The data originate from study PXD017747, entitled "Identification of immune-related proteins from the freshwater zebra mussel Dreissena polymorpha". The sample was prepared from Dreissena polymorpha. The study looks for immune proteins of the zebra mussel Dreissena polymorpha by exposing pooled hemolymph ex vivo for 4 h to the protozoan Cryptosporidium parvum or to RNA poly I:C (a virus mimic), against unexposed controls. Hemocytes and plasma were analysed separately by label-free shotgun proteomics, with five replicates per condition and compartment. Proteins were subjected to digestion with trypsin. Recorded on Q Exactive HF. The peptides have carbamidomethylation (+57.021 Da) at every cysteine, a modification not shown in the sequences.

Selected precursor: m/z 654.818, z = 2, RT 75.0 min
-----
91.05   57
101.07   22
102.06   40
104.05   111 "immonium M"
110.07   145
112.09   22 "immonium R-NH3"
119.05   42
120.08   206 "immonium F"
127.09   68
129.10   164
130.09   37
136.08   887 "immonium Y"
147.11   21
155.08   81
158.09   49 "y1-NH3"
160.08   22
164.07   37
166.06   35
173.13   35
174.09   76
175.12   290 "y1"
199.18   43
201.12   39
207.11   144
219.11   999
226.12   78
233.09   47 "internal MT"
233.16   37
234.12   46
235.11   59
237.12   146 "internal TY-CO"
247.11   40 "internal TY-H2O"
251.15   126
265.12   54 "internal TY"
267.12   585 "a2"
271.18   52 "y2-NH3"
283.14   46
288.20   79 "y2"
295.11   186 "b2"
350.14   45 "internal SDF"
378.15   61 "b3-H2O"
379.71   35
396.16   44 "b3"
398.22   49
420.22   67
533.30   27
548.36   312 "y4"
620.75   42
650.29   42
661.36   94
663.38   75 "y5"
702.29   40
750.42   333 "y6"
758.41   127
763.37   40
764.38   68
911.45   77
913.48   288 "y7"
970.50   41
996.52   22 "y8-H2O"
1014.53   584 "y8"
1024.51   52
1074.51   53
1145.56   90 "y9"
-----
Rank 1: YMTYSDFILR, probability 99%
Share of listed intensity explained: 58%; Cleavages seen: 8 of 9; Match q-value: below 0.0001; Protein: EF-hand domain-containing protein (DPMN_031890, A0A9D4RIF1); Location: 59-68; Protein's organism: Dreissena polymorpha; Observed mass: 1307.621 Da